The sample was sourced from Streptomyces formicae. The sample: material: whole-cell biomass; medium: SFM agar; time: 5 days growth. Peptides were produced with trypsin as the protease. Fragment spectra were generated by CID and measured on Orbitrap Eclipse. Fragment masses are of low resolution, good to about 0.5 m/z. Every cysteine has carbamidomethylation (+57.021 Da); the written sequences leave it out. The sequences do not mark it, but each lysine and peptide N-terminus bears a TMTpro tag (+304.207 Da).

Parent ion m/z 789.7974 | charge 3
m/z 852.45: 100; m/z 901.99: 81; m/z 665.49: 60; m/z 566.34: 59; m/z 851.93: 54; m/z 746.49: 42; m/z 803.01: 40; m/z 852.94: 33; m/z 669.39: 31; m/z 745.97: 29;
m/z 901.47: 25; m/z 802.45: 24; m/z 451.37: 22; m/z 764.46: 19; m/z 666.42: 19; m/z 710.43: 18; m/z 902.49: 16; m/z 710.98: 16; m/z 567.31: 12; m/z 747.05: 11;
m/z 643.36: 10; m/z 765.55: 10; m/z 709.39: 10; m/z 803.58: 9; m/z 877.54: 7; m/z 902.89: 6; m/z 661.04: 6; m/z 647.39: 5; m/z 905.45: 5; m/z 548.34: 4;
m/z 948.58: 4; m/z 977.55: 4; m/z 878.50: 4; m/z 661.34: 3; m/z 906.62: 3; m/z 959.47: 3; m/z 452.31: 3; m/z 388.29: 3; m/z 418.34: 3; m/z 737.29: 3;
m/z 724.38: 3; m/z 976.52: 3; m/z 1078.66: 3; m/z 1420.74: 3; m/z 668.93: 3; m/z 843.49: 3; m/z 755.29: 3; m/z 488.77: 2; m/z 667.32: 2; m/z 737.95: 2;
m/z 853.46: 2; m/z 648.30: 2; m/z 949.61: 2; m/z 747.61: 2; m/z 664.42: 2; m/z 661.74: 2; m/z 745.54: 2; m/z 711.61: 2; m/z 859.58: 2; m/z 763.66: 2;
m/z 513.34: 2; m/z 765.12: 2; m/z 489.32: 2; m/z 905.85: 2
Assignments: 451.37: y1 +K | 566.34: y2 +D | 665.49: y3 +V | 764.46: y4 +V | 877.54: y5 +L | 948.58: y6 +A | 418.34: b1 +I | 709.39: b4 +SGF | 905.45: b6 +PV | 976.52: b7 +A | 661.04: b10²⁺ +TQD | 710.43: b11²⁺ +V | 745.97: b12²⁺ +A | 802.45: b13²⁺ +L | 852.45: b14²⁺ +V | 901.99: b15²⁺ +V | 548.34: y2-H2O | 647.39: y3-H2O | 452.31: y1 13C | 567.31: y2 13C | 648.30: y3-H2O 13C | 666.42: y3 13C | 878.50: y5 13C | 949.61: y6 13C
Leading candidate: ISGFPVATQDVALVVDK (confident, 99%)
PTMs: only the fixed ones; Molecular formula: C96[13C]14H181N21[15N]4O31; Calculated monoisotopic mass: 2366.3706 Da; Precursor mass error: -0.1 ppm; Intensity explained: 58%; Bonds covered: 11 of 16; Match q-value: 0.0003; Protein match: Phenylalanine--tRNA ligase beta subunit (pheT, A0A291Q3X9); Protein positions: 741-757; Species: Streptomyces formicae